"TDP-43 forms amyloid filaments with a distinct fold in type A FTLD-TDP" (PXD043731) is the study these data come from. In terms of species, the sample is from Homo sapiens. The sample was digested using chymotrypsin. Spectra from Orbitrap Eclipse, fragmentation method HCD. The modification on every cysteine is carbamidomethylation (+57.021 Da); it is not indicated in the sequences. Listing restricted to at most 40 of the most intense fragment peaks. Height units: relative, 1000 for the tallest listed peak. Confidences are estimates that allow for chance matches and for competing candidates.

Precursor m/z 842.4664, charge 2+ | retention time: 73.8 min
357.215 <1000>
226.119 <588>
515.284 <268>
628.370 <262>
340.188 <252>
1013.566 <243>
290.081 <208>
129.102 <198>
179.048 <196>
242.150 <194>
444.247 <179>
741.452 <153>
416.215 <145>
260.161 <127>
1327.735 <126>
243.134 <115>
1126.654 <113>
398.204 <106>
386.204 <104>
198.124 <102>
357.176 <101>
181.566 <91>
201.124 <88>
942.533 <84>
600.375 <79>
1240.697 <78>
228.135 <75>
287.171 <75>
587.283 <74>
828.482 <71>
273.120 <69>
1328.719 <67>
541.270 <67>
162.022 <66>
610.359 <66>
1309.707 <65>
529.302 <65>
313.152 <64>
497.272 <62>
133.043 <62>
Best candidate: ASKEVILSGGAINSPQL (99%)
Mods: none | Chemical formula: C73H126N20O25 | Mass error: -1.2 ppm | Bonds covered: 12 of 16 | Taxon: Homo sapiens | Observed mass: 1682.918 Da
Fragment ions: int. PQ-28 (198.124); int. LS (201.124); int. PQ (226.119); int. IN (228.135); y2-18 (242.150); y2-17 (243.134); y2 (260.161); int. SGGA (273.120); b3 (287.171); int. SPQ (313.152); y3-17 (340.188); y3 (357.215); int. AINS (386.204); b4-18 (398.204); b4 (416.215); y4 (444.247); b5-18 (497.272); b5 (515.284); y5-17 (541.270); a6 (600.375); b6-18 (610.359); b6 (628.370); b7 (741.452); b8 (828.482); b10 (942.533); b11 (1013.566); b12 (1126.654); b13 (1240.697); b14-18 (1309.707); b14 (1327.735)